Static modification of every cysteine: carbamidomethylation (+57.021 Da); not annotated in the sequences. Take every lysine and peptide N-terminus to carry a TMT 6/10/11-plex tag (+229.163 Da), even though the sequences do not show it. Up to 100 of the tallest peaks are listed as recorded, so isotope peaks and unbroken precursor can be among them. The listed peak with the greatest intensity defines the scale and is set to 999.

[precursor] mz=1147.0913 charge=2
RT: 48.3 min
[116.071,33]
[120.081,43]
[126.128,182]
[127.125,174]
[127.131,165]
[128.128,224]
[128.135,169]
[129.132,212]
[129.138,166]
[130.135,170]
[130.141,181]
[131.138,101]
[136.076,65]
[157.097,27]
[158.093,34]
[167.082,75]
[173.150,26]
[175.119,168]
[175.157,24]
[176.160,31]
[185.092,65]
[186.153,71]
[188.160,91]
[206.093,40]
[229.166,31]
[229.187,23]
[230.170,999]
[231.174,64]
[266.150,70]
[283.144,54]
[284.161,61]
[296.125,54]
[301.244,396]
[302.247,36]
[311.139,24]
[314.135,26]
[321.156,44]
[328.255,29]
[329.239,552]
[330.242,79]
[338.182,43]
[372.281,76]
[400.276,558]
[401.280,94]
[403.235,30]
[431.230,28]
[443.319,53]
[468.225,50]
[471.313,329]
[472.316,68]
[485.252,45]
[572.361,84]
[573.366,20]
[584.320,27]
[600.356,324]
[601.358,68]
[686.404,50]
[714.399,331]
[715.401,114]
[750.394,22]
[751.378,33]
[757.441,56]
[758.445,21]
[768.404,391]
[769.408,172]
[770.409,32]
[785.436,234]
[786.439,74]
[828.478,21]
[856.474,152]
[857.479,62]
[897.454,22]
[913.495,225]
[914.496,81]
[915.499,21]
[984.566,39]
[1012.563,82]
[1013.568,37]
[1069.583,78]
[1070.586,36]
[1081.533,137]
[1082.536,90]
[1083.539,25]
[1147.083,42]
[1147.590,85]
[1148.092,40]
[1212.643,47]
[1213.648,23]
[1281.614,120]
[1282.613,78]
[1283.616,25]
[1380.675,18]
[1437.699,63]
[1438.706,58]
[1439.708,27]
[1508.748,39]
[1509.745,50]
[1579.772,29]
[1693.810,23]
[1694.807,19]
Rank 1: VAAENAAGVGE[Methyl]PSEPSVFYR (prob. 90%)
Precursor error: +4.0 ppm
Bonds covered: 17 of 19
From protein: Titin (Ttn, A2ASS6)
Protein's organism: Mus musculus
Precursor neutral mass: 2292.168 Da
Order taken from the database: P12-S13, P15-S16
Fragment matches:
imm(F) 120.081
reporter 126.128
reporter 127.125
reporter 127.131
reporter 128.128
reporter 128.135
reporter 129.132
reporter 129.138
reporter 130.135
reporter 130.141
reporter 131.138
imm(Y) 136.076
int GV 157.097
y1-NH3+ 158.093
int PS-H2O 167.082
y1+ 175.119
int PS 185.092
intact tag 230.170
intact tag iso1 231.174
int PSV-H2O 266.150
int FY-CO 283.144
int PSV 284.161
int PSE-H2O 296.125
a1+ 301.244
a1+ iso1 302.247
int FY 311.139
int PSE 314.135
y2-NH3+ 321.156
b1+ 329.239
b1+ iso1 330.242
y2+ 338.182
a2+ 372.281
b2+ 400.276
b2+ iso1 401.280
int PSVF 431.230
a3+ 443.319
y3-NH3+ 468.225
b3+ 471.313
b3+ iso1 472.316
y3+ 485.252
a4+ 572.361
a4+ iso1 573.366
y4+ 584.320
b4+ 600.356
b4+ iso1 601.358
a5+ 686.404
b5+ 714.399
b5+ iso1 715.401
y6-H2O+ 750.394
y6-NH3+ 751.378
a6+ 757.441
a6+ iso1 758.445
y6+ 768.404
y6+ iso1 769.408
y6+ iso2 770.409
b6+ 785.436
b6+ iso1 786.439
a7+ 828.478
b7+ 856.474
b7+ iso1 857.479
y7+ 897.454
b8+ 913.495
b8+ iso1 914.496
b8+ iso2 915.499
a9+ 984.566
b9+ 1012.563
b9+ iso1 1013.568
b10+ 1069.583
b10+ iso1 1070.586
y9+ 1081.533
y9+ iso1 1082.536
y9+ iso2 1083.539
prec++ 1147.083
prec++ iso1 1147.590
prec++ iso2 1148.092
b11+ 1212.643
b11+ iso1 1213.648
y11+ 1281.614
y11+ iso1 1282.613
y11+ iso2 1283.616
y12+ 1380.675
y13+ 1437.699
y13+ iso1 1438.706
y13+ iso2 1439.708
y14+ 1508.748
y14+ iso1 1509.745
y15+ 1579.772
y16+ 1693.810
y16+ iso1 1694.807

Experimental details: The sample material stems from Mus musculus. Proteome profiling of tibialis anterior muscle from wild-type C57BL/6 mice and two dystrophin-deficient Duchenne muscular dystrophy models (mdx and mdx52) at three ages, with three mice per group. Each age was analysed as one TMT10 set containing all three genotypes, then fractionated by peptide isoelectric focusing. enzyme=trypsin. The mass spectrometer used was Q Exactive, with HCD as the fragmentation method.